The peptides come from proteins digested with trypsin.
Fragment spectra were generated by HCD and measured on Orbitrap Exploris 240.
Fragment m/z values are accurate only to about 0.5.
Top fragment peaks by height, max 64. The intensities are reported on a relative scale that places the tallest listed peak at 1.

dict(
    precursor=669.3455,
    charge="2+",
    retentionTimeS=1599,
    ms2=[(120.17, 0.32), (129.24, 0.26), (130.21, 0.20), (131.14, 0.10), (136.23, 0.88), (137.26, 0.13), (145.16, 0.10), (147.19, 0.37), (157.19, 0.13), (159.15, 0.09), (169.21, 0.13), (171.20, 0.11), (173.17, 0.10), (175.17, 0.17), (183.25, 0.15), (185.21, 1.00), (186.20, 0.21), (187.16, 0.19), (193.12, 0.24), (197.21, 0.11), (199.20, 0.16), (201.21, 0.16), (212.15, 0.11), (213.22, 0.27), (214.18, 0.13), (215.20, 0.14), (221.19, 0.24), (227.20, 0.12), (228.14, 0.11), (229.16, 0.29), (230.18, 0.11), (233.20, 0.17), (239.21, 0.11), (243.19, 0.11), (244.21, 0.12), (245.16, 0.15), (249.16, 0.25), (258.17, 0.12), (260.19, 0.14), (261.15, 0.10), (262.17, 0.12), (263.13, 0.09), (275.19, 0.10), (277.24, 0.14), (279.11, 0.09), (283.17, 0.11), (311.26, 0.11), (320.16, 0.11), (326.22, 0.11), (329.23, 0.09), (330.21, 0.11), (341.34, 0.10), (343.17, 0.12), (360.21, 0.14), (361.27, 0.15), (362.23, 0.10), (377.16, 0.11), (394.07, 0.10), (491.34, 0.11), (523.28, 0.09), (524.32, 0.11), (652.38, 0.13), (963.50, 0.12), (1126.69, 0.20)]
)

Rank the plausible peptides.
1) VIYDDEIETIK (confidence 0.99)

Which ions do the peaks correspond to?
147.19 = y1+, 260.19 = y2+, 361.27 = y3+, 213.22 = b2+, 491.34 = b4+, 243.19 = y2-NH3+, 185.21 = a2+, 136.23 = Imm-Y

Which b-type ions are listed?
b2 and b4.

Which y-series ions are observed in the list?
y1, y2 and y3.

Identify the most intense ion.
m/z 185.21 is labelled a2+, which refers to the first 2 residues (VI), charge 1+, minus CO.